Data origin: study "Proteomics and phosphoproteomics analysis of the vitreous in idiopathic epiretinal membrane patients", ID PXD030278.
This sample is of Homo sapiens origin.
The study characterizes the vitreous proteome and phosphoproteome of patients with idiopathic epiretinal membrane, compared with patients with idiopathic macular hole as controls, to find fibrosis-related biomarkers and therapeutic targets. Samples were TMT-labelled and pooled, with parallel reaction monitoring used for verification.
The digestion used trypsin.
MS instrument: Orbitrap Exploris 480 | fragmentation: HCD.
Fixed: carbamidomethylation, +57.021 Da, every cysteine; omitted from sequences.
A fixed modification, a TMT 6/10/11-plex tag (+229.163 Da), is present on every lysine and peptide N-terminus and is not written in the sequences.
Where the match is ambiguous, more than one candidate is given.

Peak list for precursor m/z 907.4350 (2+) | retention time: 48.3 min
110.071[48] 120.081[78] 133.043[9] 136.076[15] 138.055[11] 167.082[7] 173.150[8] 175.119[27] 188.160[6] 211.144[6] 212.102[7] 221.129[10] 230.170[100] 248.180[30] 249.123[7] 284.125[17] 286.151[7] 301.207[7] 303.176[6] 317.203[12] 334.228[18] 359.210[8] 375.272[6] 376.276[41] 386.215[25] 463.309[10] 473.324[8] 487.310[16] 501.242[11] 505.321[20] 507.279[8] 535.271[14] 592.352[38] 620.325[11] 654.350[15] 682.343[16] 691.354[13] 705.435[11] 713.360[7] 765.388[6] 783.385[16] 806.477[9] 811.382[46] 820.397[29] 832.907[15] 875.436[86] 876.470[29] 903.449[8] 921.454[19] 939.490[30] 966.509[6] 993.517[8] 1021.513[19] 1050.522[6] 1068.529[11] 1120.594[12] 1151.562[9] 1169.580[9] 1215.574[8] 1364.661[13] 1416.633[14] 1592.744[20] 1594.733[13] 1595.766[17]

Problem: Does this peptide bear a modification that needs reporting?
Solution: Yes, dioxidation on W2 and oxidation on M10.

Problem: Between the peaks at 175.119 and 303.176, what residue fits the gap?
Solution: A residue mass of 128.059, that of glutamine (Q), matches the observed gap of 128.057.

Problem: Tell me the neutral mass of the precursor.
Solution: First m/z − 1.00728, then × 2: 1812.855 Da.

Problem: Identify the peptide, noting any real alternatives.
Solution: SW[Dioxidation]FEPLVEDM[Oxidation]QR (prob. 0.90)

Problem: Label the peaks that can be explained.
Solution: imm(F) (120.08) | y1+ (175.12) | whole tag (230.17) | y2-NH3+ (286.15) | y2+ (303.18) | b1+ (317.20) | y3-CH4SO+ (386.22) | y4-CH4SO+ (501.24) | a2+ (507.28) | b2+ (535.27) | a3+ (654.35) | b3+ (682.34) | a4+ (783.39) | b4+ (811.38) | precursor-CH4SO++ (875.44) | y8-CH4SO+ (939.49) | a6+ (993.52) | b6+ (1021.51) | y9-CH4SO+ (1068.53) | b7+ (1120.59) | b9+ (1364.66)

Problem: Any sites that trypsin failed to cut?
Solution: None present.

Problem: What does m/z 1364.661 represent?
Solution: m/z 1364.661 represents b9+, namely the first 9 residues (SWFEPLVED), charge 1+.

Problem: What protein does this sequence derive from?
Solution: Apolipoprotein E (APOE, P02649), residues 281 to 292.

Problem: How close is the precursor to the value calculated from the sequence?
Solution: The computed m/z is 907.4350; the error is therefore -0.1 ppm.